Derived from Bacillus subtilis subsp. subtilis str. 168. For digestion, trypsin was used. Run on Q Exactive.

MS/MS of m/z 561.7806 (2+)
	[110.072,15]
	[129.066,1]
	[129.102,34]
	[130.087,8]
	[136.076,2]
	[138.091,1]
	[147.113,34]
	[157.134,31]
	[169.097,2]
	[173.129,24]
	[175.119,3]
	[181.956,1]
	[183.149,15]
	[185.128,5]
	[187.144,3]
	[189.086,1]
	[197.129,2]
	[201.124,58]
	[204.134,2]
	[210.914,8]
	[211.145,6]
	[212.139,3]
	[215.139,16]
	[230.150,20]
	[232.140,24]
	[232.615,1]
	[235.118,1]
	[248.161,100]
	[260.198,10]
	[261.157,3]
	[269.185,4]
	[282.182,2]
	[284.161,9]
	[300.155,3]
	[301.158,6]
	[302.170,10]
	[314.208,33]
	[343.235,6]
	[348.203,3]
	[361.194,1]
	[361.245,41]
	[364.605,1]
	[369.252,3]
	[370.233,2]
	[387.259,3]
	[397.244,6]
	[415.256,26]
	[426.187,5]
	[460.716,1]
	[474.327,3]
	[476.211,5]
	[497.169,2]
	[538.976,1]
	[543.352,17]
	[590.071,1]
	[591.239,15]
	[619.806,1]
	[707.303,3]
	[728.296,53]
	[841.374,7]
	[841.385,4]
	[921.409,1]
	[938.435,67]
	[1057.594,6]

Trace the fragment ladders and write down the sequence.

The precursor ion at m/z 561.7806 carries charge 2+, so its neutral mass is 1121.547 Da.

y series, read from the C-terminus, beginning at water plus a proton (19.018):
y1 175.119: +156.101 = R
y2 232.140: +57.021 = G
y4 476.211: +244.071 = possibly D + E, or M(+15.99) + P
y5 591.239: +115.028 = D
y6 728.296: +137.057 = H
y7 841.385: +113.089 = L/I
y8 938.435: +97.050 = P
The last y ion falls 184.12 short of MH+, which corresponds to possibly A + L/I

The b ions, taken from the N-terminus, build up from a proton (1.007):
b2 185.128: +184.121 = possibly A + L/I
b3 282.182: +97.054 = P

Reading, N- to C-terminus: <gap 184.121>PLHD<gap 244.071>GR (unresolved stretches are given as masses). Mass does not tell L from I, so L stands for either.

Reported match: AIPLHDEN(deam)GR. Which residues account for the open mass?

184.121: AI, 184.121 by calculation
244.071: EN(deam), 244.070 by calculation
The whole peptide comes to 1121.547 Da, against 1121.547 measured.

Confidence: probable
Annotated peaks:
  110.072 imm(H)
  157.134 a2+
  175.119 y1+
  185.128 b2+
  232.140 y2+
  282.182 b3+
  348.203 int(PLH)
  460.716 y8-H2O++
  476.211 y4+
  591.239 y5+
  707.303 int(PLHDEN(deam))
  728.296 y6+
  841.385 y7+
  921.409 y8-NH3+
  938.435 y8+